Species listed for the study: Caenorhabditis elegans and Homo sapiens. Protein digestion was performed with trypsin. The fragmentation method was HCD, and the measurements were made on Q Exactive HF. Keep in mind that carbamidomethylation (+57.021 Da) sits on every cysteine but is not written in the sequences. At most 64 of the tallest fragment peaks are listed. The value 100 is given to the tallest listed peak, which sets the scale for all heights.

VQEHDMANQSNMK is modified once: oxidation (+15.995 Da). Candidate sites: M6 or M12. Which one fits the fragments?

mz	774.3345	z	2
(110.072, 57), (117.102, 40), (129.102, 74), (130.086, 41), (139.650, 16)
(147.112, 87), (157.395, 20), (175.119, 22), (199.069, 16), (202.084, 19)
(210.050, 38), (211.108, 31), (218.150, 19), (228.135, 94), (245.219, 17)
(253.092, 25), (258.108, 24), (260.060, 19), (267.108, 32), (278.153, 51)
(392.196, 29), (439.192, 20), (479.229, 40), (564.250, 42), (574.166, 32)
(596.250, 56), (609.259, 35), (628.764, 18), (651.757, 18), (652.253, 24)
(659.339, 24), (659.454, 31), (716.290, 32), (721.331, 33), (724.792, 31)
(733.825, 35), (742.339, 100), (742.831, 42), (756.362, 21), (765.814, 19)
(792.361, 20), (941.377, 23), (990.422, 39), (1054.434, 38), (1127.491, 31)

Fits M6, not M12: y2 at 278.153, y4 at 479.229 and y6 at 721.331. VQEHDM(ox)ANQSNMK, with M6 as the site.

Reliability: 99%
Annotated peaks: 110.072 (immonium H), 129.102 (y1-H2O), 130.086 (y1-NH3), 147.112 (y1), 202.084 (internal-SN), 211.108 (b2-NH3), 228.135 (b2), 253.092 (internal-HD), 258.108 (internal-QE), 267.108 (internal-EH), 278.153 (y2), 392.196 (y3), 479.229 (y4), 564.250 (y10-CH4SO^2+), 596.250 (y10^2+), 609.259 (b5), 651.757 (y11-H2O^2+), 652.253 (y11-NH3^2+), 716.290 (y12-NH3^2+), 721.331 (y6), 724.792 (y12^2+), 765.814 (p-NH3^2+), 792.361 (y7), 941.377 (b8), 1054.434 (y9), 1127.491 (y10-CH4SO)